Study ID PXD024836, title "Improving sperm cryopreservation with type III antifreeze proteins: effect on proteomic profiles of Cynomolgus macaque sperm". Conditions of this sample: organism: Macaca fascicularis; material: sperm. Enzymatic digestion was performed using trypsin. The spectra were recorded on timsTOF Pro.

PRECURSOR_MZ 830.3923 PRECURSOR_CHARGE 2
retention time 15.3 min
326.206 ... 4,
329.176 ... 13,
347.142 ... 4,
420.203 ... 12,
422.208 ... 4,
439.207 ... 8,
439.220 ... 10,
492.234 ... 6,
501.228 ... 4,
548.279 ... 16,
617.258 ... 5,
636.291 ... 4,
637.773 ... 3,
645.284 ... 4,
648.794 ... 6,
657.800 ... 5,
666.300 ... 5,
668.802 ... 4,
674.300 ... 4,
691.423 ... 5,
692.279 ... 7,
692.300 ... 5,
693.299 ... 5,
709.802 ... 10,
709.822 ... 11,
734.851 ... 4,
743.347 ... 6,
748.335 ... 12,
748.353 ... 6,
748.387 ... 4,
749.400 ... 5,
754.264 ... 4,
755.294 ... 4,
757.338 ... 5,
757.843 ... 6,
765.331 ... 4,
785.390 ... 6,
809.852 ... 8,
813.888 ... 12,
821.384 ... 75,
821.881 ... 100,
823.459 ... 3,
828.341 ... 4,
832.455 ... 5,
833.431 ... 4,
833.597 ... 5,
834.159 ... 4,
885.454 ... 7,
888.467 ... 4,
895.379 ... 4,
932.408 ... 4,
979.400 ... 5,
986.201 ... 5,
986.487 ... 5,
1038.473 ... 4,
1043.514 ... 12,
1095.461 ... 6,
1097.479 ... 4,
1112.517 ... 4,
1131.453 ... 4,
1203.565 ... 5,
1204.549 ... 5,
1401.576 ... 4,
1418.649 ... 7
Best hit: QISQC[+57.0215]GTHTVC[+57.0215]QLK (almost certain)
Mods: carbamidomethylation on C5 and carbamidomethylation on C11 | Precursor mass error: -10.1 ppm | Matched intensity: 60% | Cleavages seen: 9 of 13 | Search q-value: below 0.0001 | Precursor neutral mass: 1658.770 Da | Stretches of unproven order: Q1-I2, T9-V10, C11-L13
Matched peaks:
548.279: y4
748.387: y6
885.454: y7
986.487: y8
1043.514: y9
1203.565: y10
666.300: y11++
1418.649: y12
709.822: y12++
329.176: b3
617.258: b5
674.300: b6
1112.517: b10
757.338: b13++
657.800: y11-NH3++
757.843: y13-NH3++
439.220: b4-H2O
895.379: b8-NH3
1095.461: b10-NH3
692.300: b12-NH3++
748.335: b13-H2O++
821.384: prec-H2O++
821.881: prec-NH3++